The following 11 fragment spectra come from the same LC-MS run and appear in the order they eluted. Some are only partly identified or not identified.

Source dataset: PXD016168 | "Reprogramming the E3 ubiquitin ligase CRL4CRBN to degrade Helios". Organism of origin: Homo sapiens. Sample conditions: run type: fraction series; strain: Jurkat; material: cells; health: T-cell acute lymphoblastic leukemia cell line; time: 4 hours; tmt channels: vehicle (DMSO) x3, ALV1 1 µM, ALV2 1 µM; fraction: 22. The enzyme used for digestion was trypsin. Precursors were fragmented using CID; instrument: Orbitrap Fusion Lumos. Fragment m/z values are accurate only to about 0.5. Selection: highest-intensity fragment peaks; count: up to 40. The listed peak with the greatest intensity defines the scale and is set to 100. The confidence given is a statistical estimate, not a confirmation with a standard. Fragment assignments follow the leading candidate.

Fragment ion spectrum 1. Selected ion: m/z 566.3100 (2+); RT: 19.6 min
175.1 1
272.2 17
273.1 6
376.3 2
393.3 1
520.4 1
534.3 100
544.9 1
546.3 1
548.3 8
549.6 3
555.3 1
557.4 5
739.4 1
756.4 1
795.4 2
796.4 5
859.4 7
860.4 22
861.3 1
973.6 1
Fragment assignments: y1 +R at 175.1, y2 +P at 272.2, b6 at 860.4, precursor-H2O^2 at 557.4, b6 iso1 at 861.3
Candidate: (+229.16)-AAQSWSPR
Conf.: 40%
Alternatives: (+229.16)-TQQMAAPR [5%]
Different peptides fit this precursor.

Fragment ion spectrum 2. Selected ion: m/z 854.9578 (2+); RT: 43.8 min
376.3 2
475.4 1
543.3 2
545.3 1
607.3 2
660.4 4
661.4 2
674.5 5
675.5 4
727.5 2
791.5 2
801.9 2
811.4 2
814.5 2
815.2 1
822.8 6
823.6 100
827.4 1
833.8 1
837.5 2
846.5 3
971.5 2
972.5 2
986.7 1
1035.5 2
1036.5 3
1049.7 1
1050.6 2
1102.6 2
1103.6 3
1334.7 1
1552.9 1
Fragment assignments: y1 +K(+229.16) at 376.3, y2 +V at 475.4, b5 at 823.6
Candidate: (+229.16)-GQNMYPEGQVK(+229.16)
Conf.: 40%

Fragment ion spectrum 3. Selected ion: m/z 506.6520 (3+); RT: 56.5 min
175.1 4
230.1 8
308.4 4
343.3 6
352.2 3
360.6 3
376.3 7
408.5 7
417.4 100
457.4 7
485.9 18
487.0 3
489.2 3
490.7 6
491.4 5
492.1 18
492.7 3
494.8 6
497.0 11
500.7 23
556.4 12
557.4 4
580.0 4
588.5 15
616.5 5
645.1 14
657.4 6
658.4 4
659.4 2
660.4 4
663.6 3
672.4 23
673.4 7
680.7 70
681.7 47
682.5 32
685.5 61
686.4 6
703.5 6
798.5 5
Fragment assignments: none made
Candidate: none found

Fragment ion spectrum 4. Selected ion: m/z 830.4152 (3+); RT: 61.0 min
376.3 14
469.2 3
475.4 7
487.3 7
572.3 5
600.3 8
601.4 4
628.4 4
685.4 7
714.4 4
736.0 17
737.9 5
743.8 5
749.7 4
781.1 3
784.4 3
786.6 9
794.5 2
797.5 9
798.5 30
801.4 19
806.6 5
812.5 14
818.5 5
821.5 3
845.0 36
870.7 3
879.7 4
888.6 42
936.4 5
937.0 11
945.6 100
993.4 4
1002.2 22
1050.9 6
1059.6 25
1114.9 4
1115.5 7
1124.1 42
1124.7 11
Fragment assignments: none made
Candidate: no peptide assigned

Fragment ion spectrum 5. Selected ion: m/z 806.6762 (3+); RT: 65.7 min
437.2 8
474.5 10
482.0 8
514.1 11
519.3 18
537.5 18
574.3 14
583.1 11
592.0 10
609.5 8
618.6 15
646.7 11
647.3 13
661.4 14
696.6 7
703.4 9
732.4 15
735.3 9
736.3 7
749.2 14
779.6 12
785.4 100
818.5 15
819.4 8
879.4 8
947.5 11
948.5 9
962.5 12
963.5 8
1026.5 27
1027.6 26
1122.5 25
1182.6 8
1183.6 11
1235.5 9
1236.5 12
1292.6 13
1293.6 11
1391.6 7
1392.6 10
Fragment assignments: none made
Candidate: none found

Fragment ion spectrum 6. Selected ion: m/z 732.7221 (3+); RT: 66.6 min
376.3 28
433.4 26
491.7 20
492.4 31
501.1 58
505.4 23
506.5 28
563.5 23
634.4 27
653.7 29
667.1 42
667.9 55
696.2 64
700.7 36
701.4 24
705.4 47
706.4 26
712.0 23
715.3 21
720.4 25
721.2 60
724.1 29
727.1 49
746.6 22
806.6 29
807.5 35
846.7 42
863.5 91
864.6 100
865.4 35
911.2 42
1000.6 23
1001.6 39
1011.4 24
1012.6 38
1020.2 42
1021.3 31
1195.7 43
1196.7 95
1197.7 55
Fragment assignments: none made
Candidate: no confident match

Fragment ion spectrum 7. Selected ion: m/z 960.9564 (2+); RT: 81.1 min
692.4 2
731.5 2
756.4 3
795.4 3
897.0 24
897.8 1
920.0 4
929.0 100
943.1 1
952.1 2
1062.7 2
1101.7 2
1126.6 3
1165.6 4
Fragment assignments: y7 at 795.4, y10 +IQE at 1165.6, b4 at 756.4, b7 +IQE at 1126.6
Candidate: (+229.16)-M(+15.99)YTDIQEPM(+15.99)FSAAR
Conf.: 60%

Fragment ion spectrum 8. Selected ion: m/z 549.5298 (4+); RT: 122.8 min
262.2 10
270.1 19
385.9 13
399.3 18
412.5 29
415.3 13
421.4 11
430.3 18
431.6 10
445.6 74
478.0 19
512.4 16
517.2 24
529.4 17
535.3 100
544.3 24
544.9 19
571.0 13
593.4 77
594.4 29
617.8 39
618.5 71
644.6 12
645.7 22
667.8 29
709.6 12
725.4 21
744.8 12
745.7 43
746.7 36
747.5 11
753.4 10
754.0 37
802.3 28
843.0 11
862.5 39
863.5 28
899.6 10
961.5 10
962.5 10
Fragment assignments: none made
Candidate: unknown

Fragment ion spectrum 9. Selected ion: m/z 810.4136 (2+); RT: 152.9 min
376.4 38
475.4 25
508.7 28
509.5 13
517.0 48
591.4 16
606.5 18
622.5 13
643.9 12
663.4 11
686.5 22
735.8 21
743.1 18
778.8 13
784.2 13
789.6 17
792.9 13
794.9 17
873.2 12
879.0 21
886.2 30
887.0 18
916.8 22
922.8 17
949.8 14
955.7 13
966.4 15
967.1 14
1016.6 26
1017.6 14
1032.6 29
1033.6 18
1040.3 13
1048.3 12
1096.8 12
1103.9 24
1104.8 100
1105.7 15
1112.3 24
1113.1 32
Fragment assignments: none made
Candidate: no confident match

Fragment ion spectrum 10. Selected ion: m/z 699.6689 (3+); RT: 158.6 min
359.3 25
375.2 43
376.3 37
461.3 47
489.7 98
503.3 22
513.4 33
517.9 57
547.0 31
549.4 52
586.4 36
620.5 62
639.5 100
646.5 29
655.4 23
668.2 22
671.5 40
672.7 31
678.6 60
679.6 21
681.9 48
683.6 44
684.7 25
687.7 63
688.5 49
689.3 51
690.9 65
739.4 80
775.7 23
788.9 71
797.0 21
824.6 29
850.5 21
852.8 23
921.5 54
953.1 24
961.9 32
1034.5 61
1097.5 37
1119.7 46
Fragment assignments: none made
Candidate: unassigned

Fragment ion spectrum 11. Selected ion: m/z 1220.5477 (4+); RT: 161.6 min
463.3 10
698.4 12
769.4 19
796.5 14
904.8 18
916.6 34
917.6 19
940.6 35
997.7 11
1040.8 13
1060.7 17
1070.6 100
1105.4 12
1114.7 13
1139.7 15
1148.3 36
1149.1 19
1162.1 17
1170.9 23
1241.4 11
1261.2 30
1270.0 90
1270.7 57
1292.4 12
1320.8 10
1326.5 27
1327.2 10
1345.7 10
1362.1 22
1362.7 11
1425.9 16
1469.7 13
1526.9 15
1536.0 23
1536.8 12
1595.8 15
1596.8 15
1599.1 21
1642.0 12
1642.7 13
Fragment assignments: none made
Candidate: no peptide assigned